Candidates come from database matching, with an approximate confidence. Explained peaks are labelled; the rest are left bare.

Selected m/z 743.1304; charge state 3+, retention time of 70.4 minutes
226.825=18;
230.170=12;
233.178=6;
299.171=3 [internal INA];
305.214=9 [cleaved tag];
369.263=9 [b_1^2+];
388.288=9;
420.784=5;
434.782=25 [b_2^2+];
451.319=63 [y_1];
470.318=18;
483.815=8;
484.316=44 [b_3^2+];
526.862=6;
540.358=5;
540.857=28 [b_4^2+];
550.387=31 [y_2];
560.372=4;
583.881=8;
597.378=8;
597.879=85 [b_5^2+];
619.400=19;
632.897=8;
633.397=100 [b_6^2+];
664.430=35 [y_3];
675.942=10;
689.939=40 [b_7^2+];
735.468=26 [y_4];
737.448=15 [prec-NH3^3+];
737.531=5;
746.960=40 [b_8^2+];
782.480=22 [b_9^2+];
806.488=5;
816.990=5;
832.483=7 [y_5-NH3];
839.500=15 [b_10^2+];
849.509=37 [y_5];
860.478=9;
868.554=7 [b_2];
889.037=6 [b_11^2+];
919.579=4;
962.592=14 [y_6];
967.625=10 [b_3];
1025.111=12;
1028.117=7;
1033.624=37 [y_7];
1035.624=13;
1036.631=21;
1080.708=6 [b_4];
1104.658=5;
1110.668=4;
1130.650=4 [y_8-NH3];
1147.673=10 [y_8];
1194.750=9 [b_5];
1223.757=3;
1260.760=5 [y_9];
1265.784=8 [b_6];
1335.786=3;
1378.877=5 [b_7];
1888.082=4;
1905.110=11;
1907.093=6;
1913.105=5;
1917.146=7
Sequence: [TMTpro]-K[TMTpro]MVINALNANVK[TMTpro] - near certain, 99%
Mods: a TMTpro tag on the N-terminus, a TMTpro tag on K1 and a TMTpro tag on K12
Intensity explained: 73%
Cleavages seen: 11 of 11
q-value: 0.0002
Precursor neutral mass: 2226.369 Da
Residues the ladder does not order: none

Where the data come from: enzyme=trypsin. These spectra were measured on Orbitrap Fusion Lumos.